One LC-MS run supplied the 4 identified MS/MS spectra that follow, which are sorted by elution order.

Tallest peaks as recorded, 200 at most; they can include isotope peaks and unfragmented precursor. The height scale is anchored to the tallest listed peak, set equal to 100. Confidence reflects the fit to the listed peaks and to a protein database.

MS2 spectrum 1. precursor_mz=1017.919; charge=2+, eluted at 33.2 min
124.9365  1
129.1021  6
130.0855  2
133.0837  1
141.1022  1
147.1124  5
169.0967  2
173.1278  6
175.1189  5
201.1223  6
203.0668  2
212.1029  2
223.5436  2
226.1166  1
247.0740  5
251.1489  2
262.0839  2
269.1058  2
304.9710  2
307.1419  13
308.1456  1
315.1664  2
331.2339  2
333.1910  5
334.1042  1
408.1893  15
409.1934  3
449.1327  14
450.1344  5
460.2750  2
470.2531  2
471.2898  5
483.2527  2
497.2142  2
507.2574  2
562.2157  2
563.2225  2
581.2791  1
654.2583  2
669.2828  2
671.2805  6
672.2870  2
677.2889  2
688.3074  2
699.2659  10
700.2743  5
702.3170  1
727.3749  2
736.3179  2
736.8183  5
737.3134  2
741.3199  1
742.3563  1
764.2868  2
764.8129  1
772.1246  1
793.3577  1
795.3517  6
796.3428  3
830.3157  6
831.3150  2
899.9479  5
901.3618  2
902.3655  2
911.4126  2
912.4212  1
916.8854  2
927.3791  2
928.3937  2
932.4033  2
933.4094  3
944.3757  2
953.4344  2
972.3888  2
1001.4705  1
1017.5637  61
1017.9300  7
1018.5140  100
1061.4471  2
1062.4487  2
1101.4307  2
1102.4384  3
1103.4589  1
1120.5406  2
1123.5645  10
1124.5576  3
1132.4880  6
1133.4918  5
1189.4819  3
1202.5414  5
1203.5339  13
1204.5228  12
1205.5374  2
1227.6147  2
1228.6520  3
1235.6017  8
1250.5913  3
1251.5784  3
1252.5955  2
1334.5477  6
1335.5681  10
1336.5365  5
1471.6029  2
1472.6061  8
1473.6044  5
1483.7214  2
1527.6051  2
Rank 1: SDMDIHMAAEHC[+57.0215]QVTC[+57.0215]K with an M+2 precursor
P(correct): 0.99
Bond coverage: 14 of 16
Peaks accounted for: 147.1124 y1+, 307.1419 y2+, 408.1893 y3+, 507.2574 y4+, 795.3517 y6+, 932.4033 y7+, 1061.4471 y8+, 1132.4880 y9+, 1203.5339 y10+, 1334.5477 y11+, 1471.6029 y12+, 736.3179 y12++, 203.0668 b2+, 334.1042 b3+, 449.1327 b4+, 562.2157 b5+, 699.2659 b6+, 830.3157 b7+, 901.3618 b8+, 972.3888 b9+, 1101.4307 b10+, 129.1021 y1-H2O+, 130.0855 y1-NH3+, 671.2805 a6+, 497.2142 int. MDIH, 308.1456 y2+ iso1, 409.1934 y3+ iso1, 450.1344 b4+ iso1, 563.2225 b5+ iso1, 672.2870 a6+ iso1, 700.2743 b6+ iso1, 736.8183 y12++ iso1, 737.3134 y12++ iso2, 831.3150 b7+ iso1, 902.3655 b8+ iso1, 933.4094 y7+ iso1, 1062.4487 y8+ iso1, 1102.4384 b10+ iso1, 1133.4918 y9+ iso1, 1472.6061 y12+ iso1, 1473.6044 y12+ iso2

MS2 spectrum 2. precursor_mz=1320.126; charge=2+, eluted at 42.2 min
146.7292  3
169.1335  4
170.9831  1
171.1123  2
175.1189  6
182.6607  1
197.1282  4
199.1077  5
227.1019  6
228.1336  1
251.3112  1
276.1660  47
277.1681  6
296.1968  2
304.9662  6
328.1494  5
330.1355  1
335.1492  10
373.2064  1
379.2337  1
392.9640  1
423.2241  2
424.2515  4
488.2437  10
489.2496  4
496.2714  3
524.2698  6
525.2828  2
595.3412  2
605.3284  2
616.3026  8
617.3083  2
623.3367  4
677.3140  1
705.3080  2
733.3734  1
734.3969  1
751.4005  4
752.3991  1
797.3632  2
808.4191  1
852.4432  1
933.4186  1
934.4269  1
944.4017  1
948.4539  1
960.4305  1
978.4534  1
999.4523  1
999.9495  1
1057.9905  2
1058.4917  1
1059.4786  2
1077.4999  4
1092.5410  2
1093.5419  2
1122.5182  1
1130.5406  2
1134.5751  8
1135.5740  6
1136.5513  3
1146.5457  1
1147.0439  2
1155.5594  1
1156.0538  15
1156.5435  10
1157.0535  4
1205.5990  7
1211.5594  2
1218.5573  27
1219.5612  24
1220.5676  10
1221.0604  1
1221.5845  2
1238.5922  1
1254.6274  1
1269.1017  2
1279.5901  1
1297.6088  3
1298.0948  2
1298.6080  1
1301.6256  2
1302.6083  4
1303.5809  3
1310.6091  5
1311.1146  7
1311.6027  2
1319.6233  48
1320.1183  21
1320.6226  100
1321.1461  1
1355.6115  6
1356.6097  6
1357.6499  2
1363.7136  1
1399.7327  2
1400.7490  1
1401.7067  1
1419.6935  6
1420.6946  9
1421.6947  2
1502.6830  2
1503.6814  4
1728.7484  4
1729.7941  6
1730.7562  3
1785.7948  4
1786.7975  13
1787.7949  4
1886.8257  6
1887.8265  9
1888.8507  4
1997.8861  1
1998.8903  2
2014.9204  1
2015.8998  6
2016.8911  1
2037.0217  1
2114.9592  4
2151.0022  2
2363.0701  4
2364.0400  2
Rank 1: TPEPVVQTGPEFHPSTSTEQPDTR with an M+2 precursor
P(correct): 0.99
Bond coverage: 14 of 23
Peaks accounted for: 175.1189 y1+, 276.1660 y2+, 488.2437 y4+, 616.3026 y5+, 933.4186 y8+, 1218.5573 y11+, 1355.6115 y12+, 1502.6830 y13+, 1785.7948 y16+, 1886.8257 y17+, 2014.9204 y18+, 1155.5594 y21++, 199.1077 b2+, 328.1494 b3+, 524.2698 b5+, 623.3367 b6+, 751.4005 b7+, 852.4432 b8+, 1419.6935 b13+, 1997.8861 y18-NH3+, 999.4523 y18-NH3++, 1146.5457 y21-H2O++, 1147.0439 y21-NH3++, 1211.5594 y22-NH3++, 605.3284 b6-H2O+, 171.1123 a2+, 496.2714 a5+, 595.3412 a6+, 1310.6091 prec-NH3++, 169.1335 int. PV-CO, 197.1282 int. PV, 227.1019 int. PE, 228.1336 int. VQ, 296.1968 int. PVV, 423.2241 int. PEPV, 424.2515 int. PVVQ, 277.1681 y2+ iso1, 489.2496 y4+ iso1, 617.3083 y5+ iso1, 752.3991 b7+ iso1, 934.4269 y8+ iso1, 999.9495 y18-NH3++ iso1, 1156.0538 y21++ iso1, 1219.5612 y11+ iso1, 1220.5676 y11+ iso2, 1311.1146 prec-NH3++ iso1, 1356.6097 y12+ iso1, 1420.6946 b13+ iso1, 1421.6947 b13+ iso2, 1503.6814 y13+ iso1, 1786.7975 y16+ iso1, 1787.7949 y16+ iso2, 1887.8265 y17+ iso1, 1998.8903 y18-NH3+ iso1

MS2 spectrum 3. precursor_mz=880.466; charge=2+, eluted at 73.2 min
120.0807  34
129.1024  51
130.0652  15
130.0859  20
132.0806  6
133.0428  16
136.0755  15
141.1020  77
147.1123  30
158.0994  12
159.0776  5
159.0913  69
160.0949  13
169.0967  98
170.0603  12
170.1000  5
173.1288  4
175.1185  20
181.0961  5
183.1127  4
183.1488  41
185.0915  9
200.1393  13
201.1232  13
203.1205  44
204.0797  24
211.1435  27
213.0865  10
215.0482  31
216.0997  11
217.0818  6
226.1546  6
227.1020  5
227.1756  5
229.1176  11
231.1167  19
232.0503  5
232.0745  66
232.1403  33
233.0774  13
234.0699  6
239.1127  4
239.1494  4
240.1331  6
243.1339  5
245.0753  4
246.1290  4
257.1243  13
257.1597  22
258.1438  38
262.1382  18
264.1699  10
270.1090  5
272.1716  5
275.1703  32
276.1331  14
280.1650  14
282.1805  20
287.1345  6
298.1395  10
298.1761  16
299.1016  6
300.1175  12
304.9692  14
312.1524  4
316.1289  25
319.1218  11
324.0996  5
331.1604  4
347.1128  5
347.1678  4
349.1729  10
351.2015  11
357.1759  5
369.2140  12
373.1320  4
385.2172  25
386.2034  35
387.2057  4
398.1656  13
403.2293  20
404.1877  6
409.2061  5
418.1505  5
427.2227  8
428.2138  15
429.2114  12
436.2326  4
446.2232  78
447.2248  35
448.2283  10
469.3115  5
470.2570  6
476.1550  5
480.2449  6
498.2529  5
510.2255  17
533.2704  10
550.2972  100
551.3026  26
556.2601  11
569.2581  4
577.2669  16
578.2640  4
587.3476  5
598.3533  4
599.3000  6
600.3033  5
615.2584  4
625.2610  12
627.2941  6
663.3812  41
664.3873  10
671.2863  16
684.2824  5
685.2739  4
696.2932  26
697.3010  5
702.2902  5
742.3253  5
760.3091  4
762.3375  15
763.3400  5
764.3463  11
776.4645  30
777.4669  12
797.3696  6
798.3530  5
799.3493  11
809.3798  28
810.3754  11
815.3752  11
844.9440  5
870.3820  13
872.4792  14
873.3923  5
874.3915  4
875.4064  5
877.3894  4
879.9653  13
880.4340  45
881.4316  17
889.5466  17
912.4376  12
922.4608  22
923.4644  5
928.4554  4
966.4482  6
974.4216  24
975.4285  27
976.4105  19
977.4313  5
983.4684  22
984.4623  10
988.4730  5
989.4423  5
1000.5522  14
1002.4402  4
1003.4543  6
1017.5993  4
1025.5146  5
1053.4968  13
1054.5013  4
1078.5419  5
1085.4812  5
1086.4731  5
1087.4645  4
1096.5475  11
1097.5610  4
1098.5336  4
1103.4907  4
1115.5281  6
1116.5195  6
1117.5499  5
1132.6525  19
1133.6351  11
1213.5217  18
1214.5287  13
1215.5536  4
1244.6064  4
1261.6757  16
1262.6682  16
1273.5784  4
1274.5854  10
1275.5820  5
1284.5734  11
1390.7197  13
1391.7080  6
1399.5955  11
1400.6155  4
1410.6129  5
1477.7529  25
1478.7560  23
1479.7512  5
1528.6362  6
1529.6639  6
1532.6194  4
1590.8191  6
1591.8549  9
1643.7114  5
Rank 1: APLSEEDQLLIFQQK with an M+1 precursor
P(correct): 0.99
Bond coverage: 13 of 14
Peaks accounted for: 147.1123 y1+, 275.1703 y2+, 403.2293 y3+, 550.2972 y4+, 663.3812 y5+, 776.4645 y6+, 889.5466 y7+, 1017.5993 y8+, 1261.6757 y10+, 1390.7197 y11+, 1477.7529 y12+, 169.0967 b2+, 282.1805 b3+, 369.2140 b4+, 498.2529 b5+, 627.2941 b6+, 742.3253 b7+, 870.3820 b8+, 983.4684 b9+, 1096.5475 b10+, 129.1024 y1-H2O+, 130.0859 y1-NH3+, 257.1597 y2-H2O+, 258.1438 y2-NH3+, 385.2172 y3-H2O+, 386.2034 y3-NH3+, 533.2704 y4-NH3+, 264.1699 b3-H2O+, 351.2015 b4-H2O+, 480.2449 b5-H2O+, 966.4482 b9-NH3+, 1078.5419 b10-H2O+, 141.1020 a2+, 470.2570 a5+, 599.3000 a6+, 879.9653 prec++, 280.1650 int. PLS-H2O, 298.1761 int. PLS, 357.1759 int. DQL, 373.1320 int. EDQ, 556.2601 int. PLSEE, 671.2863 int. PLSEED, 120.0807 imm. F, 170.1000 b2+ iso1, 387.2057 y3-NH3+ iso1, 551.3026 y4+ iso1, 600.3033 a6+ iso1, 664.3873 y5+ iso1, 777.4669 y6+ iso1, 1262.6682 y10+ iso1, 1478.7560 y12+ iso1, 1479.7512 y12+ iso2

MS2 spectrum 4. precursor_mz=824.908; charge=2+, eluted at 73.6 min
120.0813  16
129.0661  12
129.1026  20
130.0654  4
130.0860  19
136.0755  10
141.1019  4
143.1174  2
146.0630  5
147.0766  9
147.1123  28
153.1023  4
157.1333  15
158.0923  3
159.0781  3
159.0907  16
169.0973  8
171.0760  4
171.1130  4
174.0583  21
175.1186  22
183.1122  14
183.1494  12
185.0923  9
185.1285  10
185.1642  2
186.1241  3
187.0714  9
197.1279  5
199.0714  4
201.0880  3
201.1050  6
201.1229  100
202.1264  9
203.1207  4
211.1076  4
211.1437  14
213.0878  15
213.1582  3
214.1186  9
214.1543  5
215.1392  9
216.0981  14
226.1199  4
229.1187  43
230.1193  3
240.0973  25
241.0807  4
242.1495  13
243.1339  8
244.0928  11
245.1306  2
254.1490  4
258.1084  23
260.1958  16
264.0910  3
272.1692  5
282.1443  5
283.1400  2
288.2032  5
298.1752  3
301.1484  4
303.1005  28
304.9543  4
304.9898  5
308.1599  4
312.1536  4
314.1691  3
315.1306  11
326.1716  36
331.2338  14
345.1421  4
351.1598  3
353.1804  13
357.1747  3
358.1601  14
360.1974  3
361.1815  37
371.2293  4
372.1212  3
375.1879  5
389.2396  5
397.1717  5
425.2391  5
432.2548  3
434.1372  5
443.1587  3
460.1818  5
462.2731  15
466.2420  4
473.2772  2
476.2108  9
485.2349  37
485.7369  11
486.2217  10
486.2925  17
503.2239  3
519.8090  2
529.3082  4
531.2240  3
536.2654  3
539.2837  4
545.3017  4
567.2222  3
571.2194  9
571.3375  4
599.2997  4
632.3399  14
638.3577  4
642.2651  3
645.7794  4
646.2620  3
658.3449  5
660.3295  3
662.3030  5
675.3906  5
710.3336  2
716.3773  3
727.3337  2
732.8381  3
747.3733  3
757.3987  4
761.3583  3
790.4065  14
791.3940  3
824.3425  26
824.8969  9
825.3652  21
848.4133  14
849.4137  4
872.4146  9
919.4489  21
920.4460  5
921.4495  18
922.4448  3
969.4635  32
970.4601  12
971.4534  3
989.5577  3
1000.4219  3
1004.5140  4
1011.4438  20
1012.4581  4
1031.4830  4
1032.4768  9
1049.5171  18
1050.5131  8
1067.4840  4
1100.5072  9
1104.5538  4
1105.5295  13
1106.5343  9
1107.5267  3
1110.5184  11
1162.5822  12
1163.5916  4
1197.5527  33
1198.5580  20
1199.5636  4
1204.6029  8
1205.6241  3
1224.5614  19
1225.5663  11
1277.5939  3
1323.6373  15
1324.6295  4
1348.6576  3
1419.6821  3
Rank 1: DIEQLQMDNVMAIK with an M+1 precursor
P(correct): 0.99
Bond coverage: 11 of 13
Peaks accounted for: 147.1123 y1+, 260.1958 y2+, 331.2338 y3+, 462.2731 y4+, 675.3906 y6+, 790.4065 y7+, 921.4495 y8+, 1049.5171 y9+, 1162.5822 y10+, 1419.6821 y12+, 229.1187 b2+, 358.1601 b3+, 486.2217 b4+, 599.2997 b5+, 129.1026 y1-H2O+, 130.0860 y1-NH3+, 658.3449 y6-NH3+, 1031.4830 y9-H2O+, 1032.4768 y9-NH3+, 211.1076 b2-H2O+, 710.3336 b6-NH3+, 201.1229 a2+, 460.1818 int. MDNV, 202.1264 a2+ iso1, 230.1193 b2+ iso1, 922.4448 y8+ iso1, 1050.5131 y9+ iso1, 1163.5916 y10+ iso1

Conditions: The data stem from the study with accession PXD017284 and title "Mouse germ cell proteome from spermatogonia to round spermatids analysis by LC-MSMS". The sample is from Mus musculus. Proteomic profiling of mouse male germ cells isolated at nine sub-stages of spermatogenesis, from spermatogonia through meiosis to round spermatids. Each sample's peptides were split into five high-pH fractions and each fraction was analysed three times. The sample: material: male germ cells; time: round spermatids; fraction: fraction 1. Enzyme: trypsin. Tandem mass spectra were obtained on Q Exactive HF by means of HCD fragmentation.